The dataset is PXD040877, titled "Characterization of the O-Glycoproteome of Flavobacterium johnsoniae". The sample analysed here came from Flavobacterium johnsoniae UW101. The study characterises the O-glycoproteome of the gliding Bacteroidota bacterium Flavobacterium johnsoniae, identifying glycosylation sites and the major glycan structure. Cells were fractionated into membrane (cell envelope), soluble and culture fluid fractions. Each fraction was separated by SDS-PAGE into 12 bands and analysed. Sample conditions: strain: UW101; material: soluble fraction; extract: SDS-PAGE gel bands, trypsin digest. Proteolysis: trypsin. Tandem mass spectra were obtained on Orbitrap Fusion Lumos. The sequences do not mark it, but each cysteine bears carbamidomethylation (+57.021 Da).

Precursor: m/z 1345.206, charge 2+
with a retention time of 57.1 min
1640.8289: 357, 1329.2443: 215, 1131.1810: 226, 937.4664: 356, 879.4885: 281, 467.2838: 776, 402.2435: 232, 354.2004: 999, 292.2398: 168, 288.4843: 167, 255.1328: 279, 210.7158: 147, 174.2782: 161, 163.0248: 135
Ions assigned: y3 +QVR 402.2435, y8 937.4664, y15 1640.8289, b2 +[+26.0157]-ID 255.1328, b3 +V 354.2004, b4 +L 467.2838, b8 879.4885
Candidate: [+26.0157]-IDVLINNAAVSGFGLLEGYSIDQVR, about even, 40%
Neutral mass: 2688.397 Da